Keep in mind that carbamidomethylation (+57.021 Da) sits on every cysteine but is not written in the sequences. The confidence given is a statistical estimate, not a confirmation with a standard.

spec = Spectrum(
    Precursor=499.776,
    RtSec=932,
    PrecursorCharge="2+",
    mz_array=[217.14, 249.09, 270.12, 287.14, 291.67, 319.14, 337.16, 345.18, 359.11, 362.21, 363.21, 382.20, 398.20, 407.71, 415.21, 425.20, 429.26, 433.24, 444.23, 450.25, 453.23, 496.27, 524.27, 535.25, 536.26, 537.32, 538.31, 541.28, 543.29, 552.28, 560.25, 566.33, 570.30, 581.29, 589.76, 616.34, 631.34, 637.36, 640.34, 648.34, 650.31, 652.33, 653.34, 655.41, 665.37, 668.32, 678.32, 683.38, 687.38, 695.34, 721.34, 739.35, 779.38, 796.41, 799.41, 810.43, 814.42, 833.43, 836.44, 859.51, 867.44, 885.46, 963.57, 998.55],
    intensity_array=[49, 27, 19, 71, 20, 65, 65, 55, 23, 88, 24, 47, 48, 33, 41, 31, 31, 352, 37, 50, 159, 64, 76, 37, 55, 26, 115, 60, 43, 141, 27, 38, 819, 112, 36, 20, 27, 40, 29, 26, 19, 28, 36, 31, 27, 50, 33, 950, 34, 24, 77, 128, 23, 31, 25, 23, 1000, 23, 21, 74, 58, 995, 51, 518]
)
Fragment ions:
ion	m/z
int. AQS	287.14
int. HAQ	337.16
y3-NH3	345.18
y3	362.21
y7 2+	407.71
b4	429.26
y4	433.24
int. IHAQ	450.25
int. AMIH	453.23
y5-H2O	552.28
y5	570.30
y6-H2O	665.37
y6	683.38
y7-H2O	796.41
y7	814.42
y8-H2O	867.44
y8	885.46
prec	998.55
Candidates, best first:
1. IAMIHAQSK - 0.99
Chemical formula: C43H75N13O12S
Calculated mass: 997.5379 Da
Neutral mass: 997.537 Da

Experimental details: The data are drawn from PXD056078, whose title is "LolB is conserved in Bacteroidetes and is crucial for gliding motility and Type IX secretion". Taxon: Flavobacterium johnsoniae. Protease: trypsin. Instrument = timsTOF Pro.